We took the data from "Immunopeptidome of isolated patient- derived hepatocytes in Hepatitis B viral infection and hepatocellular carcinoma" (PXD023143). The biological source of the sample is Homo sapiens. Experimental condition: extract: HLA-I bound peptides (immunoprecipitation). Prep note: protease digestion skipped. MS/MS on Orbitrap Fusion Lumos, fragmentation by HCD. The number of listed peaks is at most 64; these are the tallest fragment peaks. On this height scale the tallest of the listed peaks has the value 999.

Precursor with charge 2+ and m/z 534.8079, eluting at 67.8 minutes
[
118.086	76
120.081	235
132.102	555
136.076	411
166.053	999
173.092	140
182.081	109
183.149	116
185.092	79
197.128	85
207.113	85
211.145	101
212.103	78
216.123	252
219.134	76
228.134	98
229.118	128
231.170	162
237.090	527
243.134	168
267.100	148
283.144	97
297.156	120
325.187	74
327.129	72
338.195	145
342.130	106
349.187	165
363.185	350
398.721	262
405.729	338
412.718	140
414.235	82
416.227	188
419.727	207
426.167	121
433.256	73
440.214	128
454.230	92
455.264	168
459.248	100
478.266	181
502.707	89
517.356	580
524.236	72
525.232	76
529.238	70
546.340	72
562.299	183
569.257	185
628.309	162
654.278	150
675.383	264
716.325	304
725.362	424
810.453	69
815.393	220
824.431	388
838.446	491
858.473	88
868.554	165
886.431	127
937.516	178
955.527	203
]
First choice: LPVVHEYVL
Assignment confidence: 0.99
PTMs: none
Formula: C52H81N11O13
Calculated monoisotopic mass: 1067.6015 Da
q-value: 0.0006
Protein: Sorting nexin-7 (SNX7, Q9UNH6)
Species: Homo sapiens
Observed mass: 1067.601 Da
Stretches of unproven order: V3-H5
Ion assignments: y1+ = 132.102; y2+ = 231.170; y7+ = 858.473; y8+ = 955.527; y8++ = 478.266; b2+ = 211.145; b5+ = 546.340; b6+ = 675.383; b6++ = 338.195; b7+ = 838.446; b7++ = 419.727; b8+ = 937.516; a2+ = 183.149; a7+ = 810.453; int PVVH = 433.256; int VHEY = 529.238; int PVVHE = 562.299; int PVVHEY = 725.362; Imm-Y = 136.076